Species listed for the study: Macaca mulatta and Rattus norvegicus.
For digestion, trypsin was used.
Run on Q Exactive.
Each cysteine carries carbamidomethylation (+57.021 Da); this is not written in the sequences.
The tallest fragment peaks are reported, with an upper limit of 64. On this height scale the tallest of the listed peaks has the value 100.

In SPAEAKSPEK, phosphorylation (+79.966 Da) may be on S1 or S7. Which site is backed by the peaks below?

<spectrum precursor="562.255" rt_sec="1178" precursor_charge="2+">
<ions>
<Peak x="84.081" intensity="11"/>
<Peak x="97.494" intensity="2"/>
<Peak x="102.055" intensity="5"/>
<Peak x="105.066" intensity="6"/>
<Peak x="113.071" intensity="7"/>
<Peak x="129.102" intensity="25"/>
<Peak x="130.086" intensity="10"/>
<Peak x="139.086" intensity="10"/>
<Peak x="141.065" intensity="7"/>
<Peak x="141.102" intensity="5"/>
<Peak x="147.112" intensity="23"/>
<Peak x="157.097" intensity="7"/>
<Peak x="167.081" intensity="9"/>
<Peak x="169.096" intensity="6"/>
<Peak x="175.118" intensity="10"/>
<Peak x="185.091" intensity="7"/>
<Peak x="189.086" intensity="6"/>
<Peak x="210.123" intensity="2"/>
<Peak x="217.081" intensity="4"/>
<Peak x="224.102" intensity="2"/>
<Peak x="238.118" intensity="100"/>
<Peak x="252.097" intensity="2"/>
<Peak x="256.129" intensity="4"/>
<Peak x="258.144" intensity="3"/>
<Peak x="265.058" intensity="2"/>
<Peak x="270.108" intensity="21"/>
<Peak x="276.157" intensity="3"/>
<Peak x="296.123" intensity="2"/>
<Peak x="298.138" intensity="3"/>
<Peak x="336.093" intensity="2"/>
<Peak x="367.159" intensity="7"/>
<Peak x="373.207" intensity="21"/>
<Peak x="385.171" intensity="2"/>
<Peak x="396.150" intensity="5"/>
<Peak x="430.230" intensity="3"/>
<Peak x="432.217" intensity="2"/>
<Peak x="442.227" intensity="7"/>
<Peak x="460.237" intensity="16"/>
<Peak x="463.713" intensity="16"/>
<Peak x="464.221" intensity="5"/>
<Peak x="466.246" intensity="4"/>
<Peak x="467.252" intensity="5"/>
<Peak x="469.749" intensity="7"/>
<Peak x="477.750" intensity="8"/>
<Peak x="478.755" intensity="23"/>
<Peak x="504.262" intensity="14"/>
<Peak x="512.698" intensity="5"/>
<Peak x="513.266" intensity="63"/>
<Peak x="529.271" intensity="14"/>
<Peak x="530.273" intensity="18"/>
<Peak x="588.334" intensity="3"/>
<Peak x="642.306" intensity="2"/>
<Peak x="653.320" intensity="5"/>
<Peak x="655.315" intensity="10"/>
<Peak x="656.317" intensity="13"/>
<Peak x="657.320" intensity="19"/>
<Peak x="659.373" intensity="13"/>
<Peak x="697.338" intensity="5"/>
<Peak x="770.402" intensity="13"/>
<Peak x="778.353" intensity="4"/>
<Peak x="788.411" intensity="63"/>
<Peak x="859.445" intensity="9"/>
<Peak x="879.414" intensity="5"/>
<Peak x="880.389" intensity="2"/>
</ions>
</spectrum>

The signal assigned to y4 at 460.237, y9^2+ at 478.755 and y7 at 788.411 is compatible with S1 and not with S7. With the modification at S1, the peptide reads S[+79.9663]PAEAKSPEK.

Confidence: very strong, 99%
Fragment ions:
  84.08 imm K-NH3
  102.06 imm E
  129.10 y1-H2O
  130.09 y1-NH3
  141.10 internal PA-CO
  147.11 y1
  157.10 internal SP-CO
  167.08 b2-H3PO4
  169.10 internal PA
  185.09 internal SP
  238.12 b3-H3PO4
  258.14 y2-H2O
  265.06 b2
  276.16 y2
  298.14 internal PAE
  336.09 b3
  367.16 b4-H3PO4
  373.21 y3
  430.23 y8^2+
  442.23 y4-H2O
  460.24 y4
  469.75 y9-H2O^2+
  478.76 y9^2+
  513.27 precursor-H3PO4^2+
  588.33 y5
  653.32 b7-H3PO4
  659.37 y6
  770.40 y7-H2O
  788.41 y7
  859.45 y8
  879.41 b9-H3PO4